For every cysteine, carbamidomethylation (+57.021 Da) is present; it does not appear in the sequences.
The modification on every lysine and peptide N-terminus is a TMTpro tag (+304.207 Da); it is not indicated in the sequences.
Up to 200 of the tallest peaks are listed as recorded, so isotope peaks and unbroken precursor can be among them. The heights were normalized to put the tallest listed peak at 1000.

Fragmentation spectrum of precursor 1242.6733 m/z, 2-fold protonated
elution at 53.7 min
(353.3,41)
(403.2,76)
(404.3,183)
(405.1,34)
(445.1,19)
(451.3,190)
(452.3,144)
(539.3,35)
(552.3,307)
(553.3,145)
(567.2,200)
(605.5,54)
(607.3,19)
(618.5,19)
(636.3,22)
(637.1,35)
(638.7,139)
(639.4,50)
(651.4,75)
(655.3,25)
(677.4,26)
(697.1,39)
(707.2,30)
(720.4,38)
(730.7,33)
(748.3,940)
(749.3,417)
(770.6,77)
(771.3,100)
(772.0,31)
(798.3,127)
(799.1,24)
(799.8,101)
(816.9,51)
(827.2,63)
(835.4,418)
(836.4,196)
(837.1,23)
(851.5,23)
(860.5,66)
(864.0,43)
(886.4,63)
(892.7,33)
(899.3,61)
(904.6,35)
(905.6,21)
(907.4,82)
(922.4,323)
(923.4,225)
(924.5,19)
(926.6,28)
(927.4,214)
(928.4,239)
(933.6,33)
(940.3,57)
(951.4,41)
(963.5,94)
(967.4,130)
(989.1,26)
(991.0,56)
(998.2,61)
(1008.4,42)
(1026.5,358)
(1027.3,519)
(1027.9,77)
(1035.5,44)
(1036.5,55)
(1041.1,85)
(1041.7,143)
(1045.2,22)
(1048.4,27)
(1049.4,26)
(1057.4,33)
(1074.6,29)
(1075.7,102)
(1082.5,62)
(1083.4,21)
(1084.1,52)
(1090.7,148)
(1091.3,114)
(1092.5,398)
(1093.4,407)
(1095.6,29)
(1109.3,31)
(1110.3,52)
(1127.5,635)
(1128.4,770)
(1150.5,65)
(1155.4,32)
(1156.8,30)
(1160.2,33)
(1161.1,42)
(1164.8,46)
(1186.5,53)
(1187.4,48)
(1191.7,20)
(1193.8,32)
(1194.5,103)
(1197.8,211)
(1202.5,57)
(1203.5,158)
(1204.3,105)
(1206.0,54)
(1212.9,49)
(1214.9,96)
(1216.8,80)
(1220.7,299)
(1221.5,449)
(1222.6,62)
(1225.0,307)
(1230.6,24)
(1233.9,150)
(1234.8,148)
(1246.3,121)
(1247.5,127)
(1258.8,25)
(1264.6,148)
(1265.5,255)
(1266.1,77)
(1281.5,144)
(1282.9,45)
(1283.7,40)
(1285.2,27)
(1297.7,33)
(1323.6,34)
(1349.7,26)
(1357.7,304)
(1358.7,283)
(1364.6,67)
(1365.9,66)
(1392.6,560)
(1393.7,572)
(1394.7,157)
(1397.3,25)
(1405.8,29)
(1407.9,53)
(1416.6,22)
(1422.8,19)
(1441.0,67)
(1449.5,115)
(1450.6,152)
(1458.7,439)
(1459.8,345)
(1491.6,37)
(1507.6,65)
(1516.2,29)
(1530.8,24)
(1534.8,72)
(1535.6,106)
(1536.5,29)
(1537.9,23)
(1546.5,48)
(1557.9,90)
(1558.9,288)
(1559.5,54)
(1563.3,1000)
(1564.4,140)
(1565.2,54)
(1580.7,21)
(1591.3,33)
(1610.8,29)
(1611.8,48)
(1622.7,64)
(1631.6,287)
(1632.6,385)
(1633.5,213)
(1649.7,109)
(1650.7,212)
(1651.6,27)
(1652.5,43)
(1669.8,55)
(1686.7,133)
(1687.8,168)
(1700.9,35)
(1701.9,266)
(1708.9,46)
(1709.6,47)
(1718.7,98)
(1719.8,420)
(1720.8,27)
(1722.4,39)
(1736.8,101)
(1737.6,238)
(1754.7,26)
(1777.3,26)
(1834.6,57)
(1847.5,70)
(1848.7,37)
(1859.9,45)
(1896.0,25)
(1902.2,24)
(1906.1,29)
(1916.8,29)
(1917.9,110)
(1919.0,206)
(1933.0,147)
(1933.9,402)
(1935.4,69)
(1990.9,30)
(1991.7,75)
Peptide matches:
1. VYACEVTHQGLSSPVTK (0.99)
Formula: C97[13C]14H180N24[15N]4O33S
Monoisotopic mass: 2483.3339 Da
Bond coverage: 15 of 16
Measured neutral mass: 2483.332 Da
Residues whose order the peaks leave open: A3-C4
Identified fragments: b1 (404.3), y1 (451.3), a2 (539.3), y2 (552.3), y2 iso1 (553.3), b2 (567.2), y3 (651.4), y4 (748.3), y4 iso1 (749.3), b4 (798.3), y5 (835.4), y5 iso1 (836.4), a5 (899.3), y6 (922.4), y6 iso1 (923.4), b5 (927.4), b6-H2O (1008.4), b6 (1026.5), y7 (1035.5), y16++ (1041.1), y8-H2O (1074.6), y8 (1092.5), b7 (1127.5), y9-NH3 (1203.5), y9-NH3 iso1 (1204.3), y9 (1220.7), precursor-H2O++ (1233.9), b8 (1264.6), y10 (1357.7), y10 iso1 (1358.7), b9 (1392.6), b9 iso1 (1393.7), b10 (1449.5), y11 (1458.7), y11 iso1 (1459.8), y12 (1557.9), b12-H2O (1631.6), b12 (1649.7), y13-NH3 (1669.8), y13 (1686.7), y13 iso1 (1687.8), b13-H2O (1718.7), b13-NH3 (1719.8), b13-NH3 iso1 (1720.8), b13 (1736.8), y15 (1917.9), b15 (1933.0)

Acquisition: The material is from Homo sapiens. The protease here was trypsin. Instrument and fragmentation method: Orbitrap Fusion Lumos, CID. Fragments were measured at unit resolution, so match them within 0.5 m/z.